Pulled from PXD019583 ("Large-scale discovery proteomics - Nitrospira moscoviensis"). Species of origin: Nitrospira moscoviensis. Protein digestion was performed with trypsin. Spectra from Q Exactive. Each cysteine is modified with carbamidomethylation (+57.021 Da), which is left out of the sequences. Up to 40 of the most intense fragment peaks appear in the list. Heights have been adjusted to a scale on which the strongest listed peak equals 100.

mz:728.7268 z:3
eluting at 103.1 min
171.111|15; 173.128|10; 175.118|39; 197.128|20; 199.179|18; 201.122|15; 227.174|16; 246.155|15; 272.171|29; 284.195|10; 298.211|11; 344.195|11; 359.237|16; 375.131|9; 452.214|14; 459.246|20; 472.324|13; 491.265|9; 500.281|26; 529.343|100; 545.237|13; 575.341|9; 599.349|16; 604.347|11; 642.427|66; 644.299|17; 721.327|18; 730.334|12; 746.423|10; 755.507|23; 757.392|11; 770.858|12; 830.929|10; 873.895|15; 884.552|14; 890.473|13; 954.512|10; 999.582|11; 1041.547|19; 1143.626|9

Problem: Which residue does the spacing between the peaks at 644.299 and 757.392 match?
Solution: The gap equals 113.093 and corresponds to leucine or isoleucine (L/I), which has a residue mass of 113.084.

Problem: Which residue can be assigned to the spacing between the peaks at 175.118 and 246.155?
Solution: Delta = 71.037; match: alanine (A) (residue mass 71.037).

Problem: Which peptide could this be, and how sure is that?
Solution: VAMDQVILGNGSDEILGLLAR
How sure: 99%

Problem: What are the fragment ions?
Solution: 171.111 b2, 175.118 y1, 199.179 internal IL-28, 227.174 internal IL, 246.155 y2, 284.195 internal ILG, 298.211 internal LLA, 359.237 y3, 375.131 internal MDQ, 472.324 y4, 529.343 y5, 545.237 b5, 642.427 y6, 644.299 b6, 755.507 y7, 757.392 b7, 884.552 y8, 999.582 y9, 1041.547 b10, 1143.626 y11

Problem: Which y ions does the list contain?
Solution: y1, y2, y3, y4, y5, y6, y7, y8, y9 and y11.